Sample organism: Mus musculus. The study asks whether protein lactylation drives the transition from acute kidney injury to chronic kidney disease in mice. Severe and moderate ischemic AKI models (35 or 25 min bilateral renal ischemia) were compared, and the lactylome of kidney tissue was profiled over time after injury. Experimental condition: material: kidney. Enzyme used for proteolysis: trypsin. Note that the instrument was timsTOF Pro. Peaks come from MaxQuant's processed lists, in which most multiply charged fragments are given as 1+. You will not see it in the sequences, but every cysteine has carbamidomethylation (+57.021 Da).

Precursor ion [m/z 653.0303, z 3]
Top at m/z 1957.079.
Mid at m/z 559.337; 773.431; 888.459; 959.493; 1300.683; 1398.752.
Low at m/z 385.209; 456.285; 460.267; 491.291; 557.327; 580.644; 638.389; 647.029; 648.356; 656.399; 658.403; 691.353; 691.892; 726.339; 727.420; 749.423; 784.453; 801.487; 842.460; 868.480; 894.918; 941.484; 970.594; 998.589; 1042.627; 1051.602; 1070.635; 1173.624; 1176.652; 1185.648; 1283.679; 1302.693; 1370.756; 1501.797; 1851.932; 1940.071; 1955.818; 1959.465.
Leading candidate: VKDLTVQK[hydroxyisobutyryl]ADDVVWVR
Match confidence: 90%
Mods: hydroxyisobutyrylation on K8
Elemental formula: C88H145N23O27
Bonds covered: 11 of 15
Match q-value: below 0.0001
Protein match: Aspartate--tRNA ligase, cytoplasmic (Dars1, Q922B2)
Residues: 48-63
Organism: Mus musculus
Annotation: 460.267: y3, 559.337: y4, 658.403: y5, 773.431: y6, 888.459: y7, 959.493: y8, 1173.624: y9, 1501.797: y12, 456.285: b4, 557.327: b5, 656.399: b6, 784.453: b7, 998.589: b8, 1398.752: b12, 749.423: b13^2+, 842.460: b14^2+, 941.484: y8-18, 1283.679: y10-18, 638.389: b6-18, 491.291: b8-17^2+, 1051.602: b9-18, 691.353: b12-17^2+, 970.594: a8, 1370.756: a12, 647.029: prec-18^3+, 1957.079: prec